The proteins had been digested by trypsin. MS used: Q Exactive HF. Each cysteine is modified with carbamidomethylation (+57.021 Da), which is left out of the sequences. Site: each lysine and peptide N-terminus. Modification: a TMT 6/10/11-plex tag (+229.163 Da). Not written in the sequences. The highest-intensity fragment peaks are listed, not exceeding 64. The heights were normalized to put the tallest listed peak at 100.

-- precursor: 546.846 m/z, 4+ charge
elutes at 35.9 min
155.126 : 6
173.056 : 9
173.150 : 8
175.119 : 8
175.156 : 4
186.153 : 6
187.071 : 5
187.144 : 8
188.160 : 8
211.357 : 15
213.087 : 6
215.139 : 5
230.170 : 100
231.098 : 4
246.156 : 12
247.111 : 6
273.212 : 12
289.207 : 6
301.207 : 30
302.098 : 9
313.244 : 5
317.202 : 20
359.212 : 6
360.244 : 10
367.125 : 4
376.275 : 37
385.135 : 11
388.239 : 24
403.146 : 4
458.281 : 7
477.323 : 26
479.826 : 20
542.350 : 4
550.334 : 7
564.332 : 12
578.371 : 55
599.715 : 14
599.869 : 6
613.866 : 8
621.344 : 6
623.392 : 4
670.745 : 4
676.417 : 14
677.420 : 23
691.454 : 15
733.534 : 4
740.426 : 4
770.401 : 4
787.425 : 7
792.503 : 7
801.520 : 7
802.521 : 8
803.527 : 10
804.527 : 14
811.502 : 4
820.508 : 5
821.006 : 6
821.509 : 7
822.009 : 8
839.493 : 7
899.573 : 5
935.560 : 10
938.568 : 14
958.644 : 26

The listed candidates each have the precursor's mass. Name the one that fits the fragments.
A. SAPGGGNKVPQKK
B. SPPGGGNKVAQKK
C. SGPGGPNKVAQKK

A, that is, SAPGGGNKVPQKK.

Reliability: confident
Labelled peaks: cleaved tag at 230.17, a1 at 289.21, b1 at 317.20, a2 at 360.24, y1 at 376.28, b2 at 388.24, y4 2+ at 479.83, b8 2+ at 564.33, y11 3+ at 599.72, b9 2+ at 613.87, y12 3+ at 623.39, y2 at 733.53, int PGGGNK at 740.43, b7 at 770.40, y4 at 958.64